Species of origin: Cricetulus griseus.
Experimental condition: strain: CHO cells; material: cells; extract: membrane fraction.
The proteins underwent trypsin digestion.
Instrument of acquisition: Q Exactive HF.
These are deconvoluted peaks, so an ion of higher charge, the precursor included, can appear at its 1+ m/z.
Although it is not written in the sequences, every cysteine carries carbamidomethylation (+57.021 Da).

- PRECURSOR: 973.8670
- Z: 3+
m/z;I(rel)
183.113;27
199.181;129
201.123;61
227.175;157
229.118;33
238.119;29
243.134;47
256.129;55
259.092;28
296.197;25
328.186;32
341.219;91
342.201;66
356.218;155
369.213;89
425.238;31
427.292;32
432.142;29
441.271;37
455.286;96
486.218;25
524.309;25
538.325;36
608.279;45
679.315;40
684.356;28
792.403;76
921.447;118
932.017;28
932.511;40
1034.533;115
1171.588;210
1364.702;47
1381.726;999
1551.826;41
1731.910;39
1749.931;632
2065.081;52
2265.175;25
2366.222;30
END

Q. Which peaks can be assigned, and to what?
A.
y12	1381.73
y16	1749.93
y10	1171.59
b2	227.18
b3	356.22
a2	199.18
y8	921.45
y9	1034.53
b4	455.29
int. IPTG	369.21
y7	792.40
int. LEV	342.20
int. VT	201.12
int. PTG	256.13
y19	2065.08
y12-NH3	1364.70
int. LE	243.13
y5	608.28
y14	1551.83
y17 2+ isotope	932.51
y6	679.32
y16-H2O	1731.91
int. LEVV	441.27
int. EV	229.12
a4	427.29
int. EVV	328.19
y22	2366.22
int. PTG-H2O	238.12
y17 2+	932.02
int. VT-H2O	183.11
y21	2265.18

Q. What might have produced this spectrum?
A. {"LLEVVTSISDIPTGIPIHLELASMTNR": "99%"}

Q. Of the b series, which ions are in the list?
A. b2, b3 and b4.

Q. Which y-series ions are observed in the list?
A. y5, y6, y7, y8, y9, y10, y12, y14, y16, y17, y19, y21 and y22.